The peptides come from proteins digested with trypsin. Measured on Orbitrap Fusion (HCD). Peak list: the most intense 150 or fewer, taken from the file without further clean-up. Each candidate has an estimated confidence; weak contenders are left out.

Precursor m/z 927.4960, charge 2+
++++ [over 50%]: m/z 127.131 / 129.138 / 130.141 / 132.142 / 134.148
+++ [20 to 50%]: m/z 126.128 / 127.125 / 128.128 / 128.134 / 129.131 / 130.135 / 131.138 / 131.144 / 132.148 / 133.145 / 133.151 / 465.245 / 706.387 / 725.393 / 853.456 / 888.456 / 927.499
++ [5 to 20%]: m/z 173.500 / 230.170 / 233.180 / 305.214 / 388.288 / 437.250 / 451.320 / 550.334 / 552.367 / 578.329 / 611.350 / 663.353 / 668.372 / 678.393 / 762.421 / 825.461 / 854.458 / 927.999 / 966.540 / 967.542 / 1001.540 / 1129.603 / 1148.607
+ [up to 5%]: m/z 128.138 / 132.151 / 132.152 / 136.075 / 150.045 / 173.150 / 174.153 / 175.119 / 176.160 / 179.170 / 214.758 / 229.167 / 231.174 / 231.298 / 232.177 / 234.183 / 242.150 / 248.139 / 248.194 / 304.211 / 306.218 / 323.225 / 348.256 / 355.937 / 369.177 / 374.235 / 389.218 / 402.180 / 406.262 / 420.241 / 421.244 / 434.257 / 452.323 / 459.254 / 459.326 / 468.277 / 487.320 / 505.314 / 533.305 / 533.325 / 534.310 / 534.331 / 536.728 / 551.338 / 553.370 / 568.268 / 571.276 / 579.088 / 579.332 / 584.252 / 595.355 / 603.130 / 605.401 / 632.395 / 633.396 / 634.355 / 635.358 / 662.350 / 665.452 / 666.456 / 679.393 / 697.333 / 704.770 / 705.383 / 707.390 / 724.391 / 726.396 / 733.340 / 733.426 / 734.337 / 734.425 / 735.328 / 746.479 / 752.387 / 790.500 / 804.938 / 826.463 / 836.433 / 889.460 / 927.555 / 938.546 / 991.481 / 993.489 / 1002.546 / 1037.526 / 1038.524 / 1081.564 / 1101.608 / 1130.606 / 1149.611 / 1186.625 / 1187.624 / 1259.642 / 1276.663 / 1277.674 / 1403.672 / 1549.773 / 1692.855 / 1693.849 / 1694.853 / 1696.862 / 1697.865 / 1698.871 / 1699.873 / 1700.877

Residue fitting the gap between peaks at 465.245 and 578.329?
Observed 113.084, residue mass 113.084, matched to leucine or isoleucine (L/I).

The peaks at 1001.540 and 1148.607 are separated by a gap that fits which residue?
The two peaks differ by 147.067; this matches phenylalanine (F), residue mass 147.068.

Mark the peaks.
{"451.32": "y(1) +K(+304.21)", "611.35": "y(2) +C(+57.02)", "668.37": "y(3) +G", "725.39": "y(4) +G", "888.46": "y(5) +Y", "1001.54": "y(6) +I", "1148.61": "y(7) +F", "1276.66": "y(8) +Q", "465.25": "b(1) +(+304.21)-C(+57.02)", "578.33": "b(2) +I", "706.39": "b(3) +Q", "853.46": "b(4) +F", "966.54": "b(5) +I", "1129.60": "b(6) +Y", "1186.63": "b(7) +G", "1403.67": "b(9) +GC(+57.02)", "1259.64": "y(8)-NH3", "836.43": "b(4)-NH3", "437.25": "a(1)", "550.33": "a(2)", "678.39": "a(3)", "825.46": "a(4)", "938.55": "a(5)", "1101.61": "a(6)", "927.50": "prec++", "242.15": "internal-IQ", "389.22": "internal-IQF", "136.08": "imm(Y)", "305.21": "cleaved tag", "126.13": "reporter", "127.13": "reporter", "127.13": "reporter", "128.13": "reporter", "128.13": "reporter", "128.14": "reporter", "129.13": "reporter", "129.14": "reporter", "130.14": "reporter", "130.14": "reporter", "131.14": "reporter", "131.14": "reporter", "132.14": "reporter", "132.15": "reporter", "132.15": "reporter", "132.15": "reporter", "133.15": "reporter", "133.15": "reporter", "134.15": "reporter", "306.22": "cleaved tag M+1", "452.32": "y(1) M+1", "551.34": "a(2) M+1", "579.33": "b(2) M+1", "679.39": "a(3) M+1", "707.39": "b(3) M+1", "726.40": "y(4) M+1", "826.46": "a(4) M+1", "854.46": "b(4) M+1", "889.46": "y(5) M+1", "928.00": "prec++ M+1", "967.54": "b(5) M+1", "1002.55": "y(6) M+1", "1130.61": "b(6) M+1", "1149.61": "y(7) M+1", "1187.62": "b(7) M+1", "1277.67": "y(8) M+1"}

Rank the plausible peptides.
(+304.21)-C(+57.02)IQFIYGGC(+57.02)K(+304.21)
Probability: 99%

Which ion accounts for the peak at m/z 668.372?
The signal at m/z 668.372 corresponds to y(3), namely the last 3 residues (GCK), charge 1+.

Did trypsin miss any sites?
Missed cleavages: none.

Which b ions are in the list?
b1, b2, b3, b4, b5, b6, b7 and b9.